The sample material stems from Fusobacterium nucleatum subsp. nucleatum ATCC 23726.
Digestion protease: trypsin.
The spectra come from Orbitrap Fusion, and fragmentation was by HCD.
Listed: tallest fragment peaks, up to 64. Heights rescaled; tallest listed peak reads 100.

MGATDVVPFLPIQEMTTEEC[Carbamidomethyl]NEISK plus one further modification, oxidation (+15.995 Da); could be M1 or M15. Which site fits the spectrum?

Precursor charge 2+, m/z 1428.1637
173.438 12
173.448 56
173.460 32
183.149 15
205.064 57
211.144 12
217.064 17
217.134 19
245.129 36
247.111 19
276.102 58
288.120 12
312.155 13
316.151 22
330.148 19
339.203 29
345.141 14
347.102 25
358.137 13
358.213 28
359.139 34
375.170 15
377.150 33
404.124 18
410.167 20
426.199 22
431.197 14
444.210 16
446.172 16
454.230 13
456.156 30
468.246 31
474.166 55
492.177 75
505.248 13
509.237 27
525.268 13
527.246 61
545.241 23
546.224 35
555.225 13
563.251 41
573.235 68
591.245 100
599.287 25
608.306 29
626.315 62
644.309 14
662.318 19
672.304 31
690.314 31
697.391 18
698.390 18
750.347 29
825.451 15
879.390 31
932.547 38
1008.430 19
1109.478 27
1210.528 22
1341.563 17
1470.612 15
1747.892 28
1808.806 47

A modification at M1 accounts for b3+ at 276.102, b5+ at 492.177 and b6+ at 591.245, whereas one at M15 does not. The modification is placed on M1, which gives M[Oxidation]GATDVVPFLPIQEMTTEEC[Carbamidomethyl]NEISK.

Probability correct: 99%
Annotation:
183.149 int. LP-CO
205.064 b2+
211.144 int. LP
217.134 int. PF-CO
245.129 int. PF
276.102 b3+
288.120 int. ATD
316.151 int. TDV
339.203 int. PIQ
345.141 int. GATD
358.213 int. PFL
359.139 b4-H2O+
377.150 b4+
404.124 int. EC[Carbamidomethyl]N
444.210 int. NEIS
468.246 int. PIQE
474.166 b5-H2O+
492.177 b5+
527.246 b6-CH4SO+
563.251 a6+
573.235 b6-H2O+
591.245 b6+
599.287 int. PIQEM
626.315 b7-CH4SO+
662.318 a7+
672.304 b7-H2O+
690.314 b7+
750.347 y6+
879.390 y7+
1008.430 y8+
1109.478 y9+
1210.528 y10+
1341.563 y11+
1470.612 y12+
1808.806 y15+